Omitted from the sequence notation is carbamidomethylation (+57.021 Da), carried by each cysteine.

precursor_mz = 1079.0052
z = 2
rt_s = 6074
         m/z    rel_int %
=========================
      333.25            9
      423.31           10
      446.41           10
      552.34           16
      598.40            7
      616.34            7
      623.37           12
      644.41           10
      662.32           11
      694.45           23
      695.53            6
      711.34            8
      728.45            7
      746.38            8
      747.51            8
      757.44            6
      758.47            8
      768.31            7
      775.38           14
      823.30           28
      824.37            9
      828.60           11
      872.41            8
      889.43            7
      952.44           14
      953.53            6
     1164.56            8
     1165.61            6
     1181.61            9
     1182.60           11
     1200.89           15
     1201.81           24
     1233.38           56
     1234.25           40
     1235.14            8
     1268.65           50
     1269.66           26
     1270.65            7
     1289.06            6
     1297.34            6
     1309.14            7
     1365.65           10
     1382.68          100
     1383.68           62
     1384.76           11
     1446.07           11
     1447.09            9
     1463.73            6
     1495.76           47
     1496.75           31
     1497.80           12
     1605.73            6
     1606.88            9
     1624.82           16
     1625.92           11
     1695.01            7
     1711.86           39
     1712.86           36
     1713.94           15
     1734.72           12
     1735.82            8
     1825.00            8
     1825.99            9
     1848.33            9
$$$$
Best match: M[+15.9949]GQISEINSQTEEAAEIYK
Confidence in the match: 99%
Mods: oxidation on M1 | Chemical formula: C90H145N23O36S | Explained intensity: 69% | Bond coverage: 13 of 18 | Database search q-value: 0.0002 | From protein: Outer membrane lipoprotein BamD-like domain-containing protein (B9G79_08635, A0A1Z3N855) | Protein positions: 183-201 | Protein's organism: Bdellovibrio bacteriovorus | Precursor neutral mass: 2155.996 Da
Matched peaks:
423.31	y3
552.34	y4
623.37	y5
694.45	y6
823.30	y7
952.44	y8
1181.61	y10
1268.65	y11
1382.68	y12
1495.76	y13
1624.82	y14
1711.86	y15
1825.00	y16
333.25	b3
446.41	b4
662.32	b6
775.38	b7
889.43	b8
1463.73	b13
1605.73	b15
1734.72	b16
1164.56	y10-NH3
1365.65	y12-NH3
1606.88	y14-H2O
644.41	b6-H2O
757.44	b7-H2O
758.47	b7-NH3
872.41	b8-NH3
695.53	y6 iso1
824.37	y7 iso1
953.53	y8 iso1
1165.61	y10-NH3 iso1
1269.66	y11 iso1
1383.68	y12 iso1
1496.75	y13 iso1
1625.92	y14 iso1
1712.86	y15 iso1
1735.82	b16 iso1
1825.99	y16 iso1

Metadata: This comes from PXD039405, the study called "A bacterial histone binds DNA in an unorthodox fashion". The sample: organism: Bdellovibrio bacteriovorus; material: cells; extract: sucrose gradient top fraction (soluble cytosolic proteins); method: LTQ Orbitrap Velos, CID, 120 min stepped gradient. Peptides were produced with trypsin as the protease. Fragmented using CID. Fragment tolerance: 0.5 m/z.